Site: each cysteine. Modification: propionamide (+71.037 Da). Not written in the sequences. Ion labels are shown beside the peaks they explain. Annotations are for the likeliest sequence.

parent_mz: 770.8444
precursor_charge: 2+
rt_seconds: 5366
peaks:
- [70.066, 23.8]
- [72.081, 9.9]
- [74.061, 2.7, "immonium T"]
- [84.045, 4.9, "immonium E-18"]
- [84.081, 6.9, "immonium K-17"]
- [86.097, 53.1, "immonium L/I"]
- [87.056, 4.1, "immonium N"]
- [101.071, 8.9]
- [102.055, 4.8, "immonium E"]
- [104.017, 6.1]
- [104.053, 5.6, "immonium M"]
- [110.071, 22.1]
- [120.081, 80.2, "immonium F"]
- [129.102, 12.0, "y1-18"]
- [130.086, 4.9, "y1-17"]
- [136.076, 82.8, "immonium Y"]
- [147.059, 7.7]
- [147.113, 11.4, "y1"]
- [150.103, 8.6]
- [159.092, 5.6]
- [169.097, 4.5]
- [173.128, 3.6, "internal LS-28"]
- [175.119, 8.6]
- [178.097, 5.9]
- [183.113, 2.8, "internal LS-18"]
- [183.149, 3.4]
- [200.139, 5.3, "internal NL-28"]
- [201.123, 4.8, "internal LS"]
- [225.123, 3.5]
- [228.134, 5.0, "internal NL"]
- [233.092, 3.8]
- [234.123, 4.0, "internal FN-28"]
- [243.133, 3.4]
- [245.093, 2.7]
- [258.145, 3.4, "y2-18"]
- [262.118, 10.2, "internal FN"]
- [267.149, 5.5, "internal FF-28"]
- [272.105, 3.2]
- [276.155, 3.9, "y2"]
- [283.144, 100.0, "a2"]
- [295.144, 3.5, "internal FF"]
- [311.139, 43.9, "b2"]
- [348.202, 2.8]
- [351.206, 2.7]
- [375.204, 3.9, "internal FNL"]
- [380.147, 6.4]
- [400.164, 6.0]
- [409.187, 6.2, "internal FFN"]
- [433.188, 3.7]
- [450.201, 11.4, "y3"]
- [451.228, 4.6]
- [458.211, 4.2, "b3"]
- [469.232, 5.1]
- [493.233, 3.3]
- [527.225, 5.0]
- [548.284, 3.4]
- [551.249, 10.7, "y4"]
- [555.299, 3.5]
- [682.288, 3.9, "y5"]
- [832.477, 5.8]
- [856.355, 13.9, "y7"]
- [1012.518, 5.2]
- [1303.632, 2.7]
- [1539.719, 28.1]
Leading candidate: YFFNLSSMTCEK (prob. 0.99)
PTMs: only the fixed ones; Chemical formula: C69H101N15O21S2; Monoisotopic mass: 1539.6738 Da; Mass error: +0.3 ppm; Organism: Homo sapiens; Order not shown by the fragments: Y1-F2, N4-L5

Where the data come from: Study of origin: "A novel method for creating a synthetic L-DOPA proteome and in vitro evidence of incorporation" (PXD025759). Sample species: Homo sapiens. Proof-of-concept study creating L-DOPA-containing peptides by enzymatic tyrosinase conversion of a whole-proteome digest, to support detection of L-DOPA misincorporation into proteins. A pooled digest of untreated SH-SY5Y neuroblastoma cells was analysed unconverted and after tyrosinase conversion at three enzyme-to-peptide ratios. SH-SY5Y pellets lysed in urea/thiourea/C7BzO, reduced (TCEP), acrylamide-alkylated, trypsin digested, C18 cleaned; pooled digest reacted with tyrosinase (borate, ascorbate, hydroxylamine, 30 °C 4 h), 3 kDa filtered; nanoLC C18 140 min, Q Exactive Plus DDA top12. Sample conditions: strain: SH-SY5Y; material: cell lysate tryptic digest (pooled, untreated cells); treatment: none (unconverted control digest); dose: none. Protease used: trypsin.